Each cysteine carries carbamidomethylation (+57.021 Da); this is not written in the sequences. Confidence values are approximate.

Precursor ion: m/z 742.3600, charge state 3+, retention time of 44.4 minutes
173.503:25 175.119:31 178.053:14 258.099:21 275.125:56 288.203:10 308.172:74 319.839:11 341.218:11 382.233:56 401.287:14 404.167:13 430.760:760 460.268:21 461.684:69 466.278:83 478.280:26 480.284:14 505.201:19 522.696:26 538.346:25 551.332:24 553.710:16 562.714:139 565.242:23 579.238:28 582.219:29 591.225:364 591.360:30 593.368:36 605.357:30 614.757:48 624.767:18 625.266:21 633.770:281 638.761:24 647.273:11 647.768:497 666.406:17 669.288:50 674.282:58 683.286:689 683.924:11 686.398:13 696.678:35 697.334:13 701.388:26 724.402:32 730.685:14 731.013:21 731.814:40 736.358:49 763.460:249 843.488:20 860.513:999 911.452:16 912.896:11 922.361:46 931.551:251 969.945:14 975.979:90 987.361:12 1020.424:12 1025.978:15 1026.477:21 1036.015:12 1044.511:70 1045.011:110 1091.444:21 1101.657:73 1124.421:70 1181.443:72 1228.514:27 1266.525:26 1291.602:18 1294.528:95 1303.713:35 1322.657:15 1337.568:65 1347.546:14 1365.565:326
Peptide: HHERCSDSDGLAPPQHLIR [near certain, 99%]
Modified residues: only the fixed ones
Calculated monoisotopic mass: 2224.0556 Da
Explained intensity: 84%
From protein: Cellular tumor antigen p53 (TP53, P04637)
Specificity: one end was not made by the enzyme
Order taken from the database: R4-D7
Assignments: y1 = 175.119; b2 = 275.125; y2 = 288.203; y6(2+) = 382.233; y3 = 401.287; b3 = 404.167; y7(2+) = 430.760; b7(2+) = 461.684; y8(2+) = 466.278; b8(2+) = 505.201; y4 = 538.346; y10(2+) = 551.332; b9-H2O(2+) = 553.710; b9(2+) = 562.714; b10-H2O(2+) = 582.219; b10(2+) = 591.225; b11-H2O(2+) = 638.761; b11(2+) = 647.768; y5 = 666.406; b12-H2O(2+) = 674.282; b12(2+) = 683.286; int. PPQHLI = 686.398; y18(3+) = 696.678; b13(2+) = 731.814; prec-H2O(3+) = 736.358; y6 = 763.460; y7-NH3 = 843.488; y7 = 860.513; y16(2+) = 911.452; b16(2+) = 912.896; b7 = 922.361; y8 = 931.551; y17(2+) = 975.979; b18(2+) = 1025.978; b18(2+) 13C = 1026.477; y18(2+) = 1044.511; y18(2+) 13C = 1045.011; y10 = 1101.657; b9 = 1124.421; b10 = 1181.443; a11 = 1266.525; b11 = 1294.528; y12 = 1303.713; a12 = 1337.568; b12-H2O = 1347.546; b12 = 1365.565

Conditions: The sample was prepared from Homo sapiens. Recorded for this sample: material: recombinant acetylated p53 with Sirt1; genotype: p53 wild type (tetrameric), acetylated by p300; treatment: Sirt1 deacetylation with NAD+; time: 0 min after Sirt1 addition; extract: ArgC digest. MS2 fragmentation method: HCD.